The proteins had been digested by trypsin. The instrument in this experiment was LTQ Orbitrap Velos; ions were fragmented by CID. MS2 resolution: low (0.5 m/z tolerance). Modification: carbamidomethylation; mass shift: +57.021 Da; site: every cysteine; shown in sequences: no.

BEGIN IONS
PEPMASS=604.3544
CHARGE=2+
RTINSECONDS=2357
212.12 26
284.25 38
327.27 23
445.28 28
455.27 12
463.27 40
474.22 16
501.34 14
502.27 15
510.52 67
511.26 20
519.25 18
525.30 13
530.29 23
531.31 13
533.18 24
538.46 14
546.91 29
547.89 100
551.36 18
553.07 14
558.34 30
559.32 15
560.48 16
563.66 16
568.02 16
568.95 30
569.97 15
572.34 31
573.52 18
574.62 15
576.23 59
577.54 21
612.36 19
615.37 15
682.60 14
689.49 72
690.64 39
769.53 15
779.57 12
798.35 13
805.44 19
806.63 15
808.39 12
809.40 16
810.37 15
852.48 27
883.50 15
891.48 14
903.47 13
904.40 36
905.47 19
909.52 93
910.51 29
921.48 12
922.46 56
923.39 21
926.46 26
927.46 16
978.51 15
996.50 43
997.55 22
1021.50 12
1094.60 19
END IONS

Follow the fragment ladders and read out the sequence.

The precursor sits at m/z 604.3544 with charge 2+, so the neutral mass is 1206.694 Da.

y series from the C-terminal end, starting value H2O + H+ (19.018):
y? 212.12: +193.10 = a gap of unknown composition
y? 327.27: +115.15 = D
y? 463.27: +136.00 = a gap of unknown composition
y? 576.23: +112.96 = L/I
y? 689.49: +113.26 = L/I
y? 852.48: +162.99 = Y
y? 909.52: +57.04 = G
y? 1094.60: +185.08 = a mass that would fit A + N, or G + K/Q
Subtract the last y ion from the whole peptide (MH+): 113.10 = L/I

Start at 1.007 (a proton) and follow the b series from the N-terminus:
b? 519.25: +518.24 = a gap of unknown composition
b? 996.50: +477.25 = a gap of unknown composition
Taking water and the last b ion from MH+ leaves 193.19 = a gap of unknown composition

Combined: L<gap 185.08>GYLL<gap 136.00>D<gap 193.10>. These steps give only the mass of each gap. L stands for leucine or isoleucine, which have the same mass.

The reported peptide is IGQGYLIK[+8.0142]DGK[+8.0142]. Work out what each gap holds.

- GQ: calculated 185.080, observed 185.08
- K[+8.0142]: calculated 136.109, observed 136.00
- GK[+8.0142]: calculated 193.131, observed 193.10
Its calculated mass is 1206.694 Da, and the precursor gives 1206.694.

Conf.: 0.99
Ions assigned:
- 212.12: y2
- 327.27: y3
- 463.27: y4
- 576.23: y5
- 689.49: y6
- 852.48: y7
- 909.52: y8
- 455.27: y8 2+
- 1094.60: y10
- 547.89: y10 2+
- 519.25: b5
- 996.50: b9
- 445.28: y4-H2O
- 891.48: y8-H2O
- 502.27: b5-NH3
- 615.37: b6-NH3
- 978.51: b9-H2O
- 690.64: y6 M+1
- 910.51: y8 M+1
- 997.55: b9 M+1